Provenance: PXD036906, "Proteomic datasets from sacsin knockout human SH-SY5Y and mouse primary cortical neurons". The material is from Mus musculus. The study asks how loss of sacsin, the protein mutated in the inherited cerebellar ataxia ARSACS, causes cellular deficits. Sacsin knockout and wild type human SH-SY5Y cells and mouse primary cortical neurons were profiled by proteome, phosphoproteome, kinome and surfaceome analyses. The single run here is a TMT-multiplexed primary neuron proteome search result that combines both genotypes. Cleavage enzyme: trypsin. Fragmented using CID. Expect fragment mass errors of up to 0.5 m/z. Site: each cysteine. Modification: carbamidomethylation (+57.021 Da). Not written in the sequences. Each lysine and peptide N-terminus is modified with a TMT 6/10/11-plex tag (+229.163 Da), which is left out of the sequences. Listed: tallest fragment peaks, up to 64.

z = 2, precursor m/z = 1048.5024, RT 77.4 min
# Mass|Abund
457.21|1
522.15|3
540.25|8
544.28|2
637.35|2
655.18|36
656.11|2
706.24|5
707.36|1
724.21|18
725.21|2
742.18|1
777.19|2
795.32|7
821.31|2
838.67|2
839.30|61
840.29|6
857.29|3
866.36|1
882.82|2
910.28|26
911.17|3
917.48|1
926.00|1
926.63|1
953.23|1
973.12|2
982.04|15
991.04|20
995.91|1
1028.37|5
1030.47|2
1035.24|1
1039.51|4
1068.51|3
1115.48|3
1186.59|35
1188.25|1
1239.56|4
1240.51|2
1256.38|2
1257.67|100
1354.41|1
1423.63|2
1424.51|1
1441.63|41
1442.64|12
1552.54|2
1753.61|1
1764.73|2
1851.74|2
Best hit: LGGSPTN[+0.9840]GNSAAPSPPESEP - very likely; LGGSPTNGN[+0.9840]SAAPSPPESEP - long shot
Chemical formula: C85[13C]4H139N22[15N]O35; Calculated monoisotopic mass: 2094.9908 Da; Bond coverage: 8 of 19; Protein: Diphosphoinositol polyphosphate phosphohydrolase 3-alpha (Nudt10, P0C027); Precursor neutral mass: 2094.990 Da
Interpreted peaks (top candidate): [(540.25, "y5-H2O"), (655.18, "y6"), (656.11, "y6 isotope"), (724.21, "b6-H2O or y7-H2O"), (821.31, "y8-H2O"), (839.30, "y8"), (857.29, "b7"), (910.28, "y9"), (911.17, "y9 isotope"), (1028.37, "b9"), (1039.51, "p-H2O++"), (1068.51, "y11"), (1115.48, "b10"), (1186.59, "b11"), (1257.67, "b12"), (1423.63, "b14-H2O"), (1441.63, "b14"), (1442.64, "b14 isotope"), (1552.54, "y16"), (1764.73, "b17")]